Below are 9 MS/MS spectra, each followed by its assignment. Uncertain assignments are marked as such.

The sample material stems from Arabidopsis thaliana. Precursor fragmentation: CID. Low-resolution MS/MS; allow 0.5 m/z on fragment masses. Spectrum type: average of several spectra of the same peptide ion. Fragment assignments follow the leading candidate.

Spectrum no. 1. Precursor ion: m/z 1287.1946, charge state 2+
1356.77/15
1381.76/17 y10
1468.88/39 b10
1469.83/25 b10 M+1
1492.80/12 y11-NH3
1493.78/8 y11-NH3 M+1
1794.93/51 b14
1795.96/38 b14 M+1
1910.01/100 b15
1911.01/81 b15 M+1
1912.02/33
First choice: [+304.2054]-ELELAGFQYLGGPDDGK[+304.2054]R (possible)

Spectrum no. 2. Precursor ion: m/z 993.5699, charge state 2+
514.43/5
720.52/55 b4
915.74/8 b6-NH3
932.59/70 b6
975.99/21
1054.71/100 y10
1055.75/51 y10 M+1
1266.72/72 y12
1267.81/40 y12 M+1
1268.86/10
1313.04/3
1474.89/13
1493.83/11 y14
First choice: [+304.2054]-STLNPDAPLFIPAAVR (possible)

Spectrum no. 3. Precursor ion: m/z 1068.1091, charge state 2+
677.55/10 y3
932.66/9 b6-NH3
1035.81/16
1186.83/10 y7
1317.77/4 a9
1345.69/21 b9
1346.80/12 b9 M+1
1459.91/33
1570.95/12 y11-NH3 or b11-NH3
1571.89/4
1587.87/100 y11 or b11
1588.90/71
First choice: [+304.2054]-GWLNSSLPWIEPK[+304.2054] (probable)
Formula: C87[13C]14H155N23[15N]2O25; Calculated mass: 2134.2036 Da; Organism: Arabidopsis thaliana

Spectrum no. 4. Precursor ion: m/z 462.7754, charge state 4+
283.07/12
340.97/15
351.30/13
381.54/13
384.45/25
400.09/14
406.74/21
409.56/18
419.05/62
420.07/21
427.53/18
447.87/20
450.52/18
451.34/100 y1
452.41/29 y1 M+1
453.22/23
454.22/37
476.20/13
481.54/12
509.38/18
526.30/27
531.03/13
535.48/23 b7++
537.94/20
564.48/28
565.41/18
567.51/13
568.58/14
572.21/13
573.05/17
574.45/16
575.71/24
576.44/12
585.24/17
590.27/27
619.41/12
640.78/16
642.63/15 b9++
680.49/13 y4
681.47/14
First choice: [+304.2054]-HQLITATVN[+0.9840]GGK[+304.2054] (probable)
Formula: C67[13C]14H138N22[15N]2O24; Calculated mass: 1847.0726 Da

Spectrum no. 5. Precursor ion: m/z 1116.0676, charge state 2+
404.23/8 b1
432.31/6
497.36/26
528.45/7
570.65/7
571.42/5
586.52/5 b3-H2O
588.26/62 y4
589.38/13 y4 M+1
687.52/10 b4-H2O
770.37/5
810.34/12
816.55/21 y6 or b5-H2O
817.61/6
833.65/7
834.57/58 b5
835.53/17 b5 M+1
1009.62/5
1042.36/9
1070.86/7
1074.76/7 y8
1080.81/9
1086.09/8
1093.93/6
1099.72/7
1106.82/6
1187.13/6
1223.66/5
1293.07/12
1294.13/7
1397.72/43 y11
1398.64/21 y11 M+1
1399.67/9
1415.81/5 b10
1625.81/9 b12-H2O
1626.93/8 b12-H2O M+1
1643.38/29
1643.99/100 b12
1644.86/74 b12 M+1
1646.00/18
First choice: [+304.2054]-VSLTEPPEEEIDPC[+57.0215]RR (probable)
Formula: C87[13C]7H155N26[15N]O33S; Calculated mass: 2230.1207 Da; Organism: Arabidopsis thaliana

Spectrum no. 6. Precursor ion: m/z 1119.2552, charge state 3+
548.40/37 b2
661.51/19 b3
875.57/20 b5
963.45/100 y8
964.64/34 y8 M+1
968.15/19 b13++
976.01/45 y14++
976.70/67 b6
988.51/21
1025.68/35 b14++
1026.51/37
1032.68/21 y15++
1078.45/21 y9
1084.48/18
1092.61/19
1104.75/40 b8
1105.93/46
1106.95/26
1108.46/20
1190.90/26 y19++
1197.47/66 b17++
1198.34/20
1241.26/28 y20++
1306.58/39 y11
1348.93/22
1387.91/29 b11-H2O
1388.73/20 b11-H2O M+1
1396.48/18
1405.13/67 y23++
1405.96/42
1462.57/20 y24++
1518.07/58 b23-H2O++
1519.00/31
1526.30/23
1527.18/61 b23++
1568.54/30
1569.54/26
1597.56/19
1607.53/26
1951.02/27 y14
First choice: [+304.2054]-QDITITGASTLPK[+304.2054]DEVDTMVQEAER (confident)
Formula: C128[13C]14H239N37[15N]2O51S; Calculated mass: 3354.7438 Da; Organism: Arabidopsis thaliana

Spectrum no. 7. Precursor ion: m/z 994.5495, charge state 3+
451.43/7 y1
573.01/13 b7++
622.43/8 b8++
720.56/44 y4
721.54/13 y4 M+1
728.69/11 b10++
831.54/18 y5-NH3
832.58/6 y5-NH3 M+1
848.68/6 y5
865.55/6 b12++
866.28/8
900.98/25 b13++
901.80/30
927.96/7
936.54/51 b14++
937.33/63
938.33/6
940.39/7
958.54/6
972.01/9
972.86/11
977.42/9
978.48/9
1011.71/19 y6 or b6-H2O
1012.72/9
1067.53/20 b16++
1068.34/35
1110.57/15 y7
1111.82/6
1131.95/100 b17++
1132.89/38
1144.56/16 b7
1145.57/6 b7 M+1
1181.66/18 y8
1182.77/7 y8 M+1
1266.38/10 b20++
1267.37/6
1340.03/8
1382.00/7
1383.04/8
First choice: [+304.2054]-RTEQPLDVLVC[+57.0215]NAAVYQPTAK[+304.2054] (confident)
Formula: C117[13C]14H217N35[15N]2O39S; Calculated mass: 2980.6266 Da; Organism: Arabidopsis thaliana

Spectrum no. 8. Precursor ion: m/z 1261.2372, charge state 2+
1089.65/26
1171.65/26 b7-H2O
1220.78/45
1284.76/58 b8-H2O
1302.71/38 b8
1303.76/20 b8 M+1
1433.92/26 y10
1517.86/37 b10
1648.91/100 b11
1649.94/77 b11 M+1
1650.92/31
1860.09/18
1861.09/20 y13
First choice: [+304.2054]-DIQWLQTITNMPILVK[+304.2054] (probable)
Formula: C102[13C]14H193N27[15N]2O30S; Calculated mass: 2520.4599 Da; Organism: Arabidopsis thaliana

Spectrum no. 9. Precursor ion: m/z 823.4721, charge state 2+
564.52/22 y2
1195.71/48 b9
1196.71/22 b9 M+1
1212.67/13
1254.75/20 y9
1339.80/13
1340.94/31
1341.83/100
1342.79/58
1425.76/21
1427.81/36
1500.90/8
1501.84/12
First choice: [+304.2054]-SFADNATALK[+304.2054] (probable)
Formula: C59[13C]14H120N18[15N]2O22; Calculated mass: 1644.9296 Da; Organism: Arabidopsis thaliana